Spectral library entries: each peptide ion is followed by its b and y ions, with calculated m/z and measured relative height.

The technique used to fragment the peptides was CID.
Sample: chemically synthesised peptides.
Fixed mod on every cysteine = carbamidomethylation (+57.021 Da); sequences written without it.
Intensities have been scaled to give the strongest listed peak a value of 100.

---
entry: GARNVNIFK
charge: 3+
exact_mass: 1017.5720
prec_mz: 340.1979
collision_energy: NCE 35
peak_mz: [129.066,147.113,200.109,204.136,249.643,261.158,285.167,294.181,306.664,310.692,363.206,399.210,407.265,436.741,445.764,481.283,498.278,521.308,612.321]
int: [6.7,5.0,3.3,6.7,33.3,8.3,5.0,55.0,33.3,18.3,20.0,20.0,100.0,21.7,25.0,3.3,13.3,55.0,8.3]
assignment: ["b2","y1","b4^2","y3^2","b5^2","y4^2","b3","y2","b6^2","y5^2","b7^2","b4","y3","b8^2","y7^2","y8^2","b5","y4","b6"]

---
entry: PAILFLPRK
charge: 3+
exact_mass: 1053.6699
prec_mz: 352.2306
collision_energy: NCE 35
peak_mz: [169.097,200.637,257.179,282.181,303.214,330.713,387.255,395.265,400.267,443.797,454.789,479.316,513.351,542.334,655.418,660.419]
int: [6.0,18.0,5.0,6.0,2.0,4.0,8.0,13.0,100.0,36.0,2.0,34.0,8.0,49.0,2.0,7.0]
assignment: ["b2","y3^2","y4^2","b3","y2","y5^2","y6^2","b4","y3","y7^2","b8^2","y8^2","y4","b5","b6","y5"]

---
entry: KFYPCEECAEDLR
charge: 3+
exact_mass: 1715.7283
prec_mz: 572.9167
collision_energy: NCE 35
peak_mz: [175.119,266.640,276.171,288.203,302.158,348.662,382.174,403.230,413.184,439.234,446.695,477.705,511.216,532.273,536.287,557.720,591.232,593.239,603.310,639.758,657.760,696.317,715.274,721.290,763.340,771.816,794.824,825.360,892.383,954.403,1021.425,1114.433]
int: [6.0,1.0,6.0,19.0,4.0,4.0,16.0,17.0,5.0,83.0,7.0,19.0,6.0,43.0,7.0,33.0,7.0,19.0,40.0,100.0,12.0,8.0,23.0,33.0,37.0,6.0,25.0,10.0,8.0,9.0,2.0,2.0]
assignment: ["y1","y4^2","b2","y2","y5^2","b5^2","y6^2","y3","b6^2","b3","y7^2","b7^2","y8^2","y4","b4","b8^2","y9^2","b9^2","y5","y10^2","b10^2","b5","b11^2","y11^2","y6","b12^2","y12^2","b6","y7","b7","y8","b8"]

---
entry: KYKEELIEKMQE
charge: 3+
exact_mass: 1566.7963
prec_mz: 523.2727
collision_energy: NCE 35
peak_mz: [148.060,275.155,276.119,292.166,339.676,389.194,396.219,407.159,420.261,445.736,452.761,517.282,535.254,549.303,581.329,638.826,646.850,664.297,678.346,710.879,720.358,777.381,791.430,890.465,904.514]
int: [1.0,1.0,2.0,3.0,1.0,8.0,8.0,2.0,2.0,2.0,17.0,14.0,7.0,2.0,3.0,6.0,12.0,48.0,4.0,100.0,43.0,19.0,8.0,2.0,2.0]
assignment: ["y1","b4^2","y2","b2","b5^2","y6^2","b6^2","y3","b3","y7^2","b7^2","b8^2","y4","b4","b9^2","y10^2","b10^2","y5","b5","b11^2","y11^2","y6","b6","y7","b7"]

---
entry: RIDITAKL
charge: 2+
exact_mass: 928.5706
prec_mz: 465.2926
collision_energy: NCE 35
peak_mz: [260.197,331.234,385.219,387.242,399.745,432.282,498.303,545.366,599.351,670.388,798.483]
int: [10.0,6.0,19.0,7.0,5.0,4.0,9.0,13.0,22.0,100.0,14.0]
assignment: ["y2","y3","b3","y7^2","b7^2","y4","b4","y5","b5","b6","b7"]

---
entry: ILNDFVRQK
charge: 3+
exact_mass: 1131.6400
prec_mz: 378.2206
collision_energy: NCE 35
peak_mz: [227.175,339.208,396.722,453.743,456.245,510.285]
int: [8.0,7.0,2.0,100.0,1.0,44.0]
assignment: ["b2","y5^2","y6^2","y7^2","b4","y8^2"]

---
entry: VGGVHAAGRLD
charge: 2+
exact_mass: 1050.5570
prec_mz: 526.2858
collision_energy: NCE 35
peak_mz: [214.119,225.627,247.129,313.187,370.196,403.230,419.730,448.241,450.246,460.251,476.752,521.283,531.289,592.320,602.326,649.342,739.385,805.443,895.474,952.496]
int: [11.0,2.0,3.0,7.0,100.0,26.0,10.0,48.0,35.0,62.0,49.0,8.0,21.0,14.0,84.0,2.0,57.0,2.0,2.0,3.0]
assignment: ["b3","b5^2","y2","b4","y7^2","y3","y8^2","y9^2","b5","y4","y10^2","b6","y5","b7","y6","b8","y7","b9","y9","y10"]

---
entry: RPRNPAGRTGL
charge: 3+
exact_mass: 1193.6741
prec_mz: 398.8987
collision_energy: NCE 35
peak_mz: [205.635,254.161,262.656,336.195,346.701,375.212,393.217,503.294,503.786,519.794,524.305,574.331,671.383]
int: [26.1,13.0,60.9,26.1,8.7,8.7,100.0,39.1,13.0,78.3,56.5,13.0,43.5]
assignment: ["b3^2","b2","b4^2","y7^2","b6^2","b7^2","y8^2","y5","b9^2","y10^2","b4","y6","y7"]

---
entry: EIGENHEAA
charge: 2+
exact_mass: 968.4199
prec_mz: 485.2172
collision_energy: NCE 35
peak_mz: [161.092,214.100,243.134,290.135,340.654,364.154,405.175,427.194,429.198,440.693,541.237,543.241,670.279,680.300,727.301,809.342,880.380]
int: [7.0,1.0,9.0,2.0,3.0,31.0,58.0,7.0,10.0,100.0,21.0,6.0,22.0,2.0,19.0,5.0,3.0]
assignment: ["y2","y4^2","b2","y3","b6^2","y7^2","b7^2","y4","b4","b8^2","y5","b5","y6","b6","y7","b7","b8"]